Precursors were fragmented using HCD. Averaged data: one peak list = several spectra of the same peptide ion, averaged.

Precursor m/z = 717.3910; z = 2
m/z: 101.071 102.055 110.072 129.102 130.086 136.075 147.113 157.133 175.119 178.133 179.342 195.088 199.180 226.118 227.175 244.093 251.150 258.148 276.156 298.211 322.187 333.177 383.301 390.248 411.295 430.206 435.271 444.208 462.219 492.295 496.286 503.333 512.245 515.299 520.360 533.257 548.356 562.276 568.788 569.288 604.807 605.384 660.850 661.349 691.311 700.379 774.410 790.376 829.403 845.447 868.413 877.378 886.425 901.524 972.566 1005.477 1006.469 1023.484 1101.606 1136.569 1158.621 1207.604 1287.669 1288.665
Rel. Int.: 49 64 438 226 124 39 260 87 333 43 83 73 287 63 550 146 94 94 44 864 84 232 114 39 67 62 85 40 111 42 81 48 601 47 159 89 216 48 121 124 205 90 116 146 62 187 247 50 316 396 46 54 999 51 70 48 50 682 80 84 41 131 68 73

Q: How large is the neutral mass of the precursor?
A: It is 1432.767 Da, since (m/z − 1.00728) × 2 gives that value.

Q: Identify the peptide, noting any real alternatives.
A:
1. ILAIHGPQAAEGEK (high, 99%)

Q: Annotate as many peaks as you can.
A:
imm Q	101.071
imm E	102.055
imm H	110.072
y(1)-H2O	129.102
y(1)-NH3	130.086
y(1)	147.113
HG internal	195.088
a(2)	199.180
PQ internal	226.118
b(2)	227.175
IH internal	251.150
y(2)-H2O	258.148
y(2)	276.156
b(3)	298.211
AIH internal	322.187
y(3)	333.177
a(4)	383.301
b(4)	411.295
LAIH internal	435.271
y(4)-H2O	444.208
y(4)	462.219
y(10)²⁺	512.245
a(5)	520.360
y(5)	533.257
b(5)	548.356
y(11)²⁺	568.788
y(11)²⁺+i	569.288
y(13)²⁺	660.850
y(13)²⁺+i	661.349
y(8)	829.403
y(9)-H2O	868.413
y(9)	886.425
b(9)	901.524
b(10)	972.566
y(10)-H2O	1005.477
y(10)-H2O+i	1006.469
y(10)	1023.484
b(11)	1101.606
y(11)	1136.569
b(12)	1158.621
y(12)	1207.604
b(13)	1287.669
b(13)+i	1288.665

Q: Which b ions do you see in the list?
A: b2, b3, b4, b5, b9, b10, b11, b12 and b13.

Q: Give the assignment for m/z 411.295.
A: That's b(4) at m/z 411.295, in other words the first 4 residues (ILAI), charge 1+.